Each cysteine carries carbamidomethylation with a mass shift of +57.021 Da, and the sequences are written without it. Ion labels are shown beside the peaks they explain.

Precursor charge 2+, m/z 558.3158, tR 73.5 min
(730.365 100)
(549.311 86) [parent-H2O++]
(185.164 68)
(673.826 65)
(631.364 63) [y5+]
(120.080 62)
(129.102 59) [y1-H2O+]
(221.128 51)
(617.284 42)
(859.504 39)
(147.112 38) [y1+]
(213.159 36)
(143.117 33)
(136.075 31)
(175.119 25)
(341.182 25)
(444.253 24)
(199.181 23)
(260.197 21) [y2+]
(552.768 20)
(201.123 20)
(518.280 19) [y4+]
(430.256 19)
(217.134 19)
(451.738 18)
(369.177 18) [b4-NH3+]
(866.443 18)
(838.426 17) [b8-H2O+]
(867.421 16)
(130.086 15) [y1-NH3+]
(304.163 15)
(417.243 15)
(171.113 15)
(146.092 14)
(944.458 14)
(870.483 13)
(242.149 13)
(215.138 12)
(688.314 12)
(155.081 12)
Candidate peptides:
1) QGSLVLEELK - probable, 90%
Modified residues: none
Chemical formula: C49H86N12O17
Monoisotopic mass: 1114.6234 Da
Error: -5.7 ppm
Bonds covered: 4 of 9
Order not shown by the fragments: Q1-V5

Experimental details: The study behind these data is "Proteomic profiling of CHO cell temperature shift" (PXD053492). The sample derives from Cricetulus griseus. Sample conditions: strain: CHO-K1 (monoclonal antibody producing); material: cells; medium: SFM-II; treatment: temperature shift to 31 °C. Proteins were digested with trypsin. These are HCD spectra acquired on Orbitrap Eclipse.